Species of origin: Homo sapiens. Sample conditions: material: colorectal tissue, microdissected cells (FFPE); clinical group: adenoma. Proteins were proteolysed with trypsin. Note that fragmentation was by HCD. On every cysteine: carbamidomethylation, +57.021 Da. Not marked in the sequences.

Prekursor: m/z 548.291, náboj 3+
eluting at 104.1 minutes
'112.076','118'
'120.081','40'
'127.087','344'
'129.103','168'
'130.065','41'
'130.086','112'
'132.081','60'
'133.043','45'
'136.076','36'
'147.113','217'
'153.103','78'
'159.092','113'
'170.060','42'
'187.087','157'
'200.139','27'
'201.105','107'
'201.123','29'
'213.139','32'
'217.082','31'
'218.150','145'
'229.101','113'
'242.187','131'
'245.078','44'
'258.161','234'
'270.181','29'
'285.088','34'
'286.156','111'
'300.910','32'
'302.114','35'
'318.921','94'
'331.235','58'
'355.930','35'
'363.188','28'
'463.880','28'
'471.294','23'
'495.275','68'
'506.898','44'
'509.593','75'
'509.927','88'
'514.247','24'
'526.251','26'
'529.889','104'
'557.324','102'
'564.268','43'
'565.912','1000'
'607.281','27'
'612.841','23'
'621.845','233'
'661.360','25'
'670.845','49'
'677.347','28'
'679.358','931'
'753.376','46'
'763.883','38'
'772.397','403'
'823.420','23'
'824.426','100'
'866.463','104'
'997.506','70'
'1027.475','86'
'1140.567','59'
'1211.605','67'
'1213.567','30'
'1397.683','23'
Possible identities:
1) VWDEANLRAQELAK | 99%
PTMs: none
Formula: C72H115N21O23
Protein: Serine dehydratase-like (SDSL, Q96GA7)
Precursor neutral mass: 1641.851 Da
Identified fragments: {"y1-H2O": 129.103, "y1-NH3": 130.086, "y1": 147.113, "imm. W": 159.092, "y2-H2O": 200.139, "y2-NH3": 201.123, "int(DE-CO)": 217.082, "y2": 218.150, "int(DE)": 245.078, "a2": 258.161, "b2": 286.156, "int(WD)": 302.114, "y3": 331.235, "y10^2": 557.324, "y11-H2O^2": 612.841, "y11^2": 621.845, "y12-NH3^2": 670.845, "y12^2": 679.358, "y13-NH3^2": 763.883, "y13^2": 772.397}